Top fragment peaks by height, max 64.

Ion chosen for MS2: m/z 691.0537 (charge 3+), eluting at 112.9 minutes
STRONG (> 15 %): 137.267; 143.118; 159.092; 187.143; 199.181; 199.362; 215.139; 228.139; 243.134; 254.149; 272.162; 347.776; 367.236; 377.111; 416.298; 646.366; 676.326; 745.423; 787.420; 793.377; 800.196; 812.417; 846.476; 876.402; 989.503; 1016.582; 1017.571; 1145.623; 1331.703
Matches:
* GLTLIELWEGLTVDDIRK: 0.90
PTMs: none
Chemical formula: C94H155N23O29
Monoisotopic mass: 2070.1361 Da
Source protein: Succinyl-CoA:3-ketoacid coenzyme A transferase 1, mitochondrial (Oxct1, B2GV06)
Residues: 483-500
Species: Rattus norvegicus
Measured neutral mass: 2070.139 Da
Residues whose order the peaks leave open: G1-T3, E6-L7, G10-L11, V13-D15, I16-K18
Matched peaks:
y(3) 416.298
y(6) 745.423
y(7) 846.476
y(9) 1016.582
y(10) 1145.623
y(11) 1331.703
y(13)^2 787.420
b(3) 272.162
b(3)-H2O 254.149
b(4)-H2O 367.236
a(2) 143.118
internal LT-CO 187.143
internal LT 215.139
internal IE 243.134
imm. W 159.092

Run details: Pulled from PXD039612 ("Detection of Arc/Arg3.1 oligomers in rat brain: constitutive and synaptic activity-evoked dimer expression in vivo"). Species of origin: Rattus norvegicus. Cleaved with trypsin. Acquired on Orbitrap Exploris 480 with HCD.